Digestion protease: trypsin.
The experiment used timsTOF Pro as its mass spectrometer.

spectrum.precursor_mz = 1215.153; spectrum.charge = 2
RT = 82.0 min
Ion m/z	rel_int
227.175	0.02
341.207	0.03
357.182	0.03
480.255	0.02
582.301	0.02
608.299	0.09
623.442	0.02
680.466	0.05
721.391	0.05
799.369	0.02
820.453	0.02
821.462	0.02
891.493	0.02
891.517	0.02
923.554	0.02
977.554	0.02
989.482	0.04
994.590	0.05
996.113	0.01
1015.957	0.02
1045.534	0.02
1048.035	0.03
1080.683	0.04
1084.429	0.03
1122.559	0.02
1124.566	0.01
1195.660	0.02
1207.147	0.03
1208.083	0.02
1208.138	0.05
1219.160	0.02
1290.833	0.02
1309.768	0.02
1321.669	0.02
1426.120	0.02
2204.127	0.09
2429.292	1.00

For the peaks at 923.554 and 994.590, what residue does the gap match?
They sit 71.036 apart, and that matches alanine (A) (residue mass 71.037).

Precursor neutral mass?
The m/z less the proton mass (1.00728), all multiplied by 2, is 2428.291 Da.

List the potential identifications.
LILIGGINEANSIDDAVLENFAK (99%)

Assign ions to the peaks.
y5: 608.299
y6: 721.391
y7: 820.453
y8: 891.493
y12: 1321.669
y20²⁺: 1045.534
b2: 227.175
b7: 680.466
b9: 923.554
b10: 994.590
b12: 1195.660
y9-NH3: 989.482
b10-NH3: 977.554
p: 2429.292
y7 isotope: 821.462

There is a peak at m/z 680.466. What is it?
The ion observed at m/z 680.466 is b7. It represents the first 7 residues (LILIGGI), charge 1+.

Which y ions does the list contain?
y5, y6, y7, y8, y12 and y20.

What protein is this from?
2-succinyl-5-enolpyruvyl-6-hydroxy-3-cyclohexene-1-carboxylate synthase (menD, A5FG67), residues 212 to 234.

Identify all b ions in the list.
b2, b7, b9, b10 and b12.